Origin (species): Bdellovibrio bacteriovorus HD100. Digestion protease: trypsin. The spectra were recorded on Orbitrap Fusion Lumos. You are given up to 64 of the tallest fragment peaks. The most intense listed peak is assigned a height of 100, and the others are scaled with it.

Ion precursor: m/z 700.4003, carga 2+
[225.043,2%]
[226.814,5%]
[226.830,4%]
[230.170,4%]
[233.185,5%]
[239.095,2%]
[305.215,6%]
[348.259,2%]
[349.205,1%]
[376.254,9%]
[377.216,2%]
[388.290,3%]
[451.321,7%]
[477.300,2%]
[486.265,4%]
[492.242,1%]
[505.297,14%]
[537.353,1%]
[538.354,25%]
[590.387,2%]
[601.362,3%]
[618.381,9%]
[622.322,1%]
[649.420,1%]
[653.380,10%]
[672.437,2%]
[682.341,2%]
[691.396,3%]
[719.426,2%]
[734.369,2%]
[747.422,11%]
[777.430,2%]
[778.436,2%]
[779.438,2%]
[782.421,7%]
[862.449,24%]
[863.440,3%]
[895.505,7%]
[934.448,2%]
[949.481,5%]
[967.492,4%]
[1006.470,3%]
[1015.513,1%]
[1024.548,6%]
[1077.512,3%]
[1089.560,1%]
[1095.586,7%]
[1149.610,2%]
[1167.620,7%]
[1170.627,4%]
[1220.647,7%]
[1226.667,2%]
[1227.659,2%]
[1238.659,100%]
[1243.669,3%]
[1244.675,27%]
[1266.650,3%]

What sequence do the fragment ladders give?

The 2+ precursor ion, m/z 700.4003, has neutral mass 1398.786 Da.

From the C-terminus, the y series, with water plus one proton (19.018) as its origin:
y1 451.321: +432.303 = K(+304.21)
y2 538.354: +87.033 = S
y3 653.380: +115.026 = D
y4 782.421: +129.041 = E
y5 895.505: +113.084 = L/I
y6 1024.548: +129.043 = E
Delta mass, final y ion to intact peptide (MH+): 375.25 = A with the terminal +304.21

With a proton (1.007) as the starting point, the b ladder from the N-terminus reads:
b1 376.254: +375.247 = A with the terminal +304.21
b2 505.297: +129.043 = E
b3 618.381: +113.084 = L/I
b4 747.422: +129.041 = E
b5 862.449: +115.027 = D
b6 949.481: +87.032 = S
The whole peptide (MH+ - H2O) lies 432.30 above the last b ion, matching K(+304.21)

Peptide match [+304.2071]-AELEDSK[+304.2071]; calc. mass 1398.785 Da. The ladders do not distinguish L from I.

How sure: 0.99
Ion assignments:
mz,ion
305.215,cleaved tag
348.259,a1
376.254,b1
451.321,y1
477.300,a2
505.297,b2
538.354,y2
590.387,a3
618.381,b3
653.380,y3
691.396,prec-H2O++
719.426,a4
747.422,b4
782.421,y4
862.449,b5
895.505,y5
949.481,b6
1024.548,y6